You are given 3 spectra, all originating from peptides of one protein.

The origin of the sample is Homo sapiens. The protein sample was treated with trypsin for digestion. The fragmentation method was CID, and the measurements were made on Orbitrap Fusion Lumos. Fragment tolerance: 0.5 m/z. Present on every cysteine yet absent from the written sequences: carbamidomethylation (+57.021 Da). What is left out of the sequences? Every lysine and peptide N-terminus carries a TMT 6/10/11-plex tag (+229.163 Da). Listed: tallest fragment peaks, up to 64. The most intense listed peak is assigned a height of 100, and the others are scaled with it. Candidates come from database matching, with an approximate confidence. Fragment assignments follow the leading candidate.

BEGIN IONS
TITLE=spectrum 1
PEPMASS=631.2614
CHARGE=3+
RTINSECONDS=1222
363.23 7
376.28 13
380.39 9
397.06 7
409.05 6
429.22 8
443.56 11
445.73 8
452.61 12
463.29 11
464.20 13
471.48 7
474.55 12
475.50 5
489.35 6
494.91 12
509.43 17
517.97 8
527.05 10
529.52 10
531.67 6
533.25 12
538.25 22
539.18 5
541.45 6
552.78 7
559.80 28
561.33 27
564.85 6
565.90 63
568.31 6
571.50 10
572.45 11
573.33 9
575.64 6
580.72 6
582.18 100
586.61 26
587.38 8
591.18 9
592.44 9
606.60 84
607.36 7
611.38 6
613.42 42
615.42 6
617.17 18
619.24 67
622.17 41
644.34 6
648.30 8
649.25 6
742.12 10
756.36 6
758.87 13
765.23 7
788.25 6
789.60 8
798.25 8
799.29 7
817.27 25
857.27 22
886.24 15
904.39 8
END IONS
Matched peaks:
y3: 363.23
y7-H3PO4^2+: 380.39
b1: 397.06
y7^2+: 429.22
y8-H3PO4^2+: 445.73
y4: 464.20
y9-H3PO4^2+: 489.35
y8^2+: 494.91
y9^2+: 538.25
y5: 561.33
b8^2+: 575.64
b3: 591.18
b9-H3PO4^2+: 617.17
y6-H3PO4: 644.34
y6: 742.12
b11^2+: 765.23
b5: 817.27
y7: 857.27
b6: 904.39
Call: S(ph)PPPESMDT(ph)PTSTR 0.98

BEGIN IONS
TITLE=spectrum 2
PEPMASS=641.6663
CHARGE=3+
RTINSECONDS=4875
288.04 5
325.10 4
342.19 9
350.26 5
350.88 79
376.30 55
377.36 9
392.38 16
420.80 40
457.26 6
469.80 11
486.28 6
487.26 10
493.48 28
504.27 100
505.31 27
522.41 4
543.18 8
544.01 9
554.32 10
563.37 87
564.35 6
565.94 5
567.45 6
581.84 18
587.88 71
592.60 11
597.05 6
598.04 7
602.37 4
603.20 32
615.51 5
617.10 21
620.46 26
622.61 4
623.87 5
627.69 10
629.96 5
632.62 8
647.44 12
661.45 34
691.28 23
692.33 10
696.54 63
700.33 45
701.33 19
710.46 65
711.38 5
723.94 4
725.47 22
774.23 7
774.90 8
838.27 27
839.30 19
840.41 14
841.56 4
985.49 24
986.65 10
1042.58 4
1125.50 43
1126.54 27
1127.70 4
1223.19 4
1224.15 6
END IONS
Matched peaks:
y4^2+: 350.88
y1: 376.30
y1 13C: 377.36
y5-H3PO4^2+: 392.38
y6-H3PO4^2+: 420.80
b2: 457.26
y6^2+: 469.80
y2-H2O: 486.28
y2-NH3: 487.26
b6^2+: 493.48
y2: 504.27
y2 13C: 505.31
y7^2+: 543.18
b8-H3PO4^2+: 563.37
b3-H2O: 602.37
y8^2+: 617.10
b3: 620.46
b4: 691.28
b4 13C: 692.33
y4: 700.33
y4 13C: 701.33
b10^2+: 710.46
b11-H3PO4^2+ or y10-NH3^2+: 725.47
b11^2+: 774.23
b5: 838.27
b6: 985.49
b6 13C: 986.65
b7: 1042.58
b8-H3PO4: 1125.50
b8-H3PO4 13C: 1126.54
Call: NIYAFM(ox)GT(ph)PVQK 0.99

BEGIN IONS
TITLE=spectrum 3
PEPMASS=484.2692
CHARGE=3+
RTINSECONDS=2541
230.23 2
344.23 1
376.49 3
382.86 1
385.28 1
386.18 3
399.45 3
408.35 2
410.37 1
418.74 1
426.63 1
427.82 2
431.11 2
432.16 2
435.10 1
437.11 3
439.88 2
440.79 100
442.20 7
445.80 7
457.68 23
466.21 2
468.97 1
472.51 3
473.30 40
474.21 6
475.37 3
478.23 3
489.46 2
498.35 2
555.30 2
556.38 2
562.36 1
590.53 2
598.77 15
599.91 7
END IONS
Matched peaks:
b1: 386.18
b4^2+: 399.45
y2: 473.30
y2 13C: 474.21
b2-NH3: 555.30
y3-H3PO4: 556.38
Call: RWPQT(ph)PK 0.99

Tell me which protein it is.
Proliferation marker protein Ki-67 (MKI67, P46013).